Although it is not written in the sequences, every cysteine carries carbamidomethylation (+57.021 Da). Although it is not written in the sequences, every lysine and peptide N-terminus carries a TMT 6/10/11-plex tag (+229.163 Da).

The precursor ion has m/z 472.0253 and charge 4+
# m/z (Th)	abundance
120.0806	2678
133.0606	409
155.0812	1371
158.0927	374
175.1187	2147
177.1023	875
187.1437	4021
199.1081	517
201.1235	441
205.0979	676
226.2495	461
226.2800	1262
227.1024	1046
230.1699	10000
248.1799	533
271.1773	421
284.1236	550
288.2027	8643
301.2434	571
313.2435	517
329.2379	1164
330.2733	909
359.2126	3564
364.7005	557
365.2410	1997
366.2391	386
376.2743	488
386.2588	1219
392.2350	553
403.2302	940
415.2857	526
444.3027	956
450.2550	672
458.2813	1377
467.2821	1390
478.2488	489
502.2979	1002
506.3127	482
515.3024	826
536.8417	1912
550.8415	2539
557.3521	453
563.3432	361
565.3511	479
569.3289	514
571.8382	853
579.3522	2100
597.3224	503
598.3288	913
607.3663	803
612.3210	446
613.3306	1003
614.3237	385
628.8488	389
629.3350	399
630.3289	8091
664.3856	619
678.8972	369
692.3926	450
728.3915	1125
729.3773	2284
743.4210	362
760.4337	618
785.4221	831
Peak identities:
  175.1187 y1
  288.2027 y2
  403.2302 y3
  502.2979 y4
  728.3915 y6
  364.7005 y6 2+
  785.4221 y7
  571.8382 y8 2+
  329.2379 b1
  458.2813 b2
  515.3024 b3
  630.3289 b4
  743.4210 b5
  550.8415 b6 2+
  579.3522 b7 2+
  692.3926 b9 2+
  158.0927 y1-NH3
  271.1773 y2-NH3
  613.3306 y5-H2O
  612.3210 b4-H2O
  301.2434 a1
  155.0812 int GP
  199.1081 int PE-CO
  227.1024 int PE
  284.1236 int GPE
  415.2857 int KG
  230.1699 intact tag
Hits:
* VEGDLKGPEVDIR - 0.99
Mods: only the fixed ones
Molecular formula: C77[13C]8H143N19[15N]2O26
Calculated mass: 1884.0722 Da
Error: -0.1 ppm
Bond coverage: 11 of 12
Protein match: Neuroblast differentiation-associated protein AHNAK (AHNAK, Q09666)
Organism: Homo sapiens
Measured neutral mass: 1884.072 Da
Residues the ladder does not order: P8-E9

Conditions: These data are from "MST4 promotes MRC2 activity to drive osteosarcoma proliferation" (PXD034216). Species sampled: Homo sapiens. Experimental condition: strain: SaOS-2; material: osteosarcoma cells; tmt mix: MST4 overexpression and empty vector control, three replicates each. Proteolytic enzyme: trypsin. Peptides were fragmented with HCD and the spectra were recorded on Orbitrap Fusion.